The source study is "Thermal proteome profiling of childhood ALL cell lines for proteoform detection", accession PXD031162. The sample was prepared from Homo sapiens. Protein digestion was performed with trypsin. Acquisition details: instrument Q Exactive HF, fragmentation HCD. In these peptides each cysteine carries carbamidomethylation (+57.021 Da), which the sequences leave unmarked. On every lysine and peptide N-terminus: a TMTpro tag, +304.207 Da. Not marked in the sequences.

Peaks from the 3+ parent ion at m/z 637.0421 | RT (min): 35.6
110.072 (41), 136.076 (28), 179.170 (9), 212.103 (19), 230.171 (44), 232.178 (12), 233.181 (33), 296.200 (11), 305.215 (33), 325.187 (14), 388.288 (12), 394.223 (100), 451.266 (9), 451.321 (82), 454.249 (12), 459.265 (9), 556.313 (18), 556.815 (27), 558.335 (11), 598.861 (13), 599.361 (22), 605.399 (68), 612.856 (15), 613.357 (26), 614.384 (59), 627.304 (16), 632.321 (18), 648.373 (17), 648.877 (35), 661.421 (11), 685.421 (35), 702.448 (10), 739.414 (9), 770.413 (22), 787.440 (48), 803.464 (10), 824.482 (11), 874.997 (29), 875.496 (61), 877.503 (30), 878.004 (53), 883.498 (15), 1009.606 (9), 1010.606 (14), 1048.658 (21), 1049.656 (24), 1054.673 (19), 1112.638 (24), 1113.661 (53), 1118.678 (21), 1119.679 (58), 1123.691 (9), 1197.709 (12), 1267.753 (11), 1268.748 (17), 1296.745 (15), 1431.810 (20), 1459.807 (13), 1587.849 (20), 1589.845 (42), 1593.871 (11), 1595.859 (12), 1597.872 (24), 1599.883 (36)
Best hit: NRPDLPNLAYK - 99%
Monoisotopic mass: 1908.1078 Da; Matched intensity: 31%; Observed mass: 1908.104 Da; Order taken from the database: N1-D4, P6-N7
Ion assignments:
136.076: imm. Y
305.215: whole tag
325.187: internal LPN
394.223: b4++
451.321: y1+
556.313: b7++
558.335: b2-NH3+
612.856: b8++
614.384: y2+
648.373: b9++
685.421: y3+
770.413: b4-NH3+
787.440: b4+
883.498: b5-NH3+
1009.606: y6+